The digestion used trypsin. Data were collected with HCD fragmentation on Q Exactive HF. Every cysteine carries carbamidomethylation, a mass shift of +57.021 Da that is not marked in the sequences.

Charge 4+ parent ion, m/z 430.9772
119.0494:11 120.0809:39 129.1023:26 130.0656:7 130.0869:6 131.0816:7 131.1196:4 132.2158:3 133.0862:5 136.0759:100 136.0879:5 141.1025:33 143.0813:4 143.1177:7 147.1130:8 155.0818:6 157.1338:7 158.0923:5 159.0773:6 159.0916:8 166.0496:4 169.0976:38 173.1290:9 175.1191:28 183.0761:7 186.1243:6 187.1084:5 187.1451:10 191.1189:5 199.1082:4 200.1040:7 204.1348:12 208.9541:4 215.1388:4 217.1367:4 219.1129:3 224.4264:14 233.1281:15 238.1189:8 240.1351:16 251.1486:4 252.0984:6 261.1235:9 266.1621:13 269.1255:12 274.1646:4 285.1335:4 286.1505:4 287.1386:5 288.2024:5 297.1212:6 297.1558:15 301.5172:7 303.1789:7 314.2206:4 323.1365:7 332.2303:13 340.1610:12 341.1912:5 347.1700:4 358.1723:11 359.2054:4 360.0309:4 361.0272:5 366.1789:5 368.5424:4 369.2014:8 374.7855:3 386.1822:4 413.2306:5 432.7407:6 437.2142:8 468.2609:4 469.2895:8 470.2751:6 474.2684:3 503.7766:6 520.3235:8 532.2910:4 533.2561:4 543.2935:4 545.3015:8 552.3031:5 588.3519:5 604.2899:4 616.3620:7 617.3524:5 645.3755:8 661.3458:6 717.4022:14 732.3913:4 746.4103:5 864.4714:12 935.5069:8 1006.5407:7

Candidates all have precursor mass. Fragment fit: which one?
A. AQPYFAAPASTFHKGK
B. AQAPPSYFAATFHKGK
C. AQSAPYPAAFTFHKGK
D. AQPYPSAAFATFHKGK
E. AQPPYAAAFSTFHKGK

AQSAPYPAAFTFHKGK, listed as C.

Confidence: firm
What each peak is:
m/z 120.0809: imm F
m/z 129.1023: y(1)-H2O
m/z 130.0869: y(1)-NH3
m/z 136.0759: imm Y
m/z 147.1130: y(1)
m/z 183.0761: b(2)-NH3
m/z 186.1243: y(2)-H2O
m/z 187.1084: y(2)-NH3
m/z 200.1040: b(2)
m/z 204.1348: y(2)
m/z 240.1351: int PAA
m/z 269.1255: b(3)-H2O
m/z 287.1386: b(3)
m/z 314.2206: y(3)-H2O
m/z 332.2303: y(3)
m/z 340.1610: b(4)-H2O
m/z 358.1723: b(4)
m/z 359.2054: y(6)++
m/z 368.5424: y(10)+++
m/z 386.1822: int TFH
m/z 413.2306: int FHK
m/z 432.7407: y(7)++
m/z 437.2142: b(5)-H2O
m/z 468.2609: y(8)++
m/z 469.2895: y(4)
m/z 503.7766: y(9)++
m/z 543.2935: y(10)-H2O++
m/z 552.3031: y(10)++
m/z 616.3620: y(5)
m/z 717.4022: y(6)
m/z 864.4714: y(7)
m/z 935.5069: y(8)
m/z 1006.5407: y(9)